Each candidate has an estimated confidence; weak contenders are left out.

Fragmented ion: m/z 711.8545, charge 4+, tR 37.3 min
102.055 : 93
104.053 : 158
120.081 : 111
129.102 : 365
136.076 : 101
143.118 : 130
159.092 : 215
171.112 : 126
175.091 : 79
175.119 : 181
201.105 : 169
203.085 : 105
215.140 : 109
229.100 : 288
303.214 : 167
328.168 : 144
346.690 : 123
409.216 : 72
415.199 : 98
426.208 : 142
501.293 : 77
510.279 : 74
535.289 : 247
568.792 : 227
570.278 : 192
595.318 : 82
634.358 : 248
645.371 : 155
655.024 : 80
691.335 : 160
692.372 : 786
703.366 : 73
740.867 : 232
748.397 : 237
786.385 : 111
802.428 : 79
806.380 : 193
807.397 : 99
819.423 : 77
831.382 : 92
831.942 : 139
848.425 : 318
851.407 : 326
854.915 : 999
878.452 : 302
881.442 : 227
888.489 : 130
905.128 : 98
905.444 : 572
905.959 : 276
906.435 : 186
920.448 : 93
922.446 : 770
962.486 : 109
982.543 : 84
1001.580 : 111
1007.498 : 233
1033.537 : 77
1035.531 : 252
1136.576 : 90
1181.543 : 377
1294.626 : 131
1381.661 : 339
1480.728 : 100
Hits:
#1 KGSYVVNCAITPMVSLC(pam)EWPYEKR - very likely, 90%
Modified residues: propionamide on C17
Chemical formula: C127H198N32O36S3
Precursor mass error: +2.8 ppm
Explained intensity: 71%
Protein: Cytidyltransferase-related domain protein (Amuc_1591, B2ULM4)
Position in protein: 163-186
Residues the ladder does not order: K1-V5, Y21-E22
Peaks accounted for: E immonium 102.055 | M immonium 104.053 | Y immonium 136.076 | W immonium 159.092 | y1 175.119 | internal PM-CO 201.105 | internal IT 215.140 | internal PM 229.100 | y2 303.214 | internal PMV 328.168 | y5^2 346.690 | internal PMVS 415.199 | b8^2 426.208 | b5 535.289 | b11^2 568.792 | y13^3 570.278 | y4 595.318 | b6 634.358 | y10^2 691.335 | y5 692.372 | y11^2 740.867 | b7 748.397 | y12^2 806.380 | b8 851.407 | y13^2 854.915 | y6 878.452 | y14^2 905.444 | b9 922.446 | y7 1007.498 | b10 1035.531 | b11 1136.576 | y8 1181.543 | y9 1294.626 | y10 1381.661 | y11 1480.728

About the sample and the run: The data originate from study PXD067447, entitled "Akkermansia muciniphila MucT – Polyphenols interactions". This one is from Akkermansia muciniphila ATCC BAA-835. Conditions of this sample: strain: MucT (ATCC BAA-835); material: cells; medium: basal medium; treatment: vehicle control; time: 12 h. The sample was digested using trypsin. Instrument and fragmentation method: Orbitrap Exploris 480, HCD.